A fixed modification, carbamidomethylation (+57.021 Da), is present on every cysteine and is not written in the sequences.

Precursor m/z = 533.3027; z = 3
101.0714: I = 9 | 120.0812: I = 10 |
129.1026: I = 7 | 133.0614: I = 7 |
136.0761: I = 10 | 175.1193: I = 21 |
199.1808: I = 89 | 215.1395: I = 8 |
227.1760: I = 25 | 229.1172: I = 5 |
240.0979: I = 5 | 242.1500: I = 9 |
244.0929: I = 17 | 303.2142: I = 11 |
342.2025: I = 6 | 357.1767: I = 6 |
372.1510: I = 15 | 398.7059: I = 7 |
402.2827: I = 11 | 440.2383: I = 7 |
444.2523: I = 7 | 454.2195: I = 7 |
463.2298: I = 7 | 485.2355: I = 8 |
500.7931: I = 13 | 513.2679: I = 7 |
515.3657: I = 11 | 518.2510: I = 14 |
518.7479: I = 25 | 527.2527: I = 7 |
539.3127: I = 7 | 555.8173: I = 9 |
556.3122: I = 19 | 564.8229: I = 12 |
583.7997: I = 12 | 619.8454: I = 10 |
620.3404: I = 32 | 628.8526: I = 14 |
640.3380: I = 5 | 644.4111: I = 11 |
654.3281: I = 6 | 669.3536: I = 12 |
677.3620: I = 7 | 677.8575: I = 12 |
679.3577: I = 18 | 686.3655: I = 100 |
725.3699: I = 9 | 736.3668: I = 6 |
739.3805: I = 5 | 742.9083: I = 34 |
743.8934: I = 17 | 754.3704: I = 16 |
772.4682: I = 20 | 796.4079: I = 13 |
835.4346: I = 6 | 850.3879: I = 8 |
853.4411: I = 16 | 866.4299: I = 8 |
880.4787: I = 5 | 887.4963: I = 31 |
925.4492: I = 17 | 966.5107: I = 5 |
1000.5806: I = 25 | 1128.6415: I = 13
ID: LLDQQLDQELVKR, 99%
Modified residues: none
Monoisotopic mass: 1596.8835 Da
Precursor mass error: +1.7 ppm
Explained intensity: 66%
Bonds covered: 12 of 12
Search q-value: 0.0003
Precursor neutral mass: 1596.886 Da
Order taken from the database: none
Marked peaks:
- 101.0714: Q immonium
- 175.1193: y1
- 199.1808: a2
- 227.1760: b2
- 229.1172: internal-LD
- 242.1500: internal-QL
- 244.0929: internal-DQ
- 303.2142: y2
- 342.2025: b3
- 357.1767: internal-LDQ
- 372.1510: internal-DQQ
- 402.2827: y3
- 444.2523: y7++
- 485.2355: internal-LDQQ
- 500.7931: y8++
- 515.3657: y4
- 555.8173: y9-H2O++
- 556.3122: y9-NH3++
- 564.8229: y9++
- 619.8454: y10-H2O++
- 620.3404: y10-NH3++
- 628.8526: y10++
- 644.4111: y5
- 677.3620: y11-H2O++
- 677.8575: y11-NH3++
- 686.3655: y11++
- 742.9083: y12++
- 772.4682: y6
- 887.4963: y7
- 1000.5806: y8
- 1128.6415: y9

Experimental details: The proteins underwent trypsin digestion. The measurements were made on Q Exactive.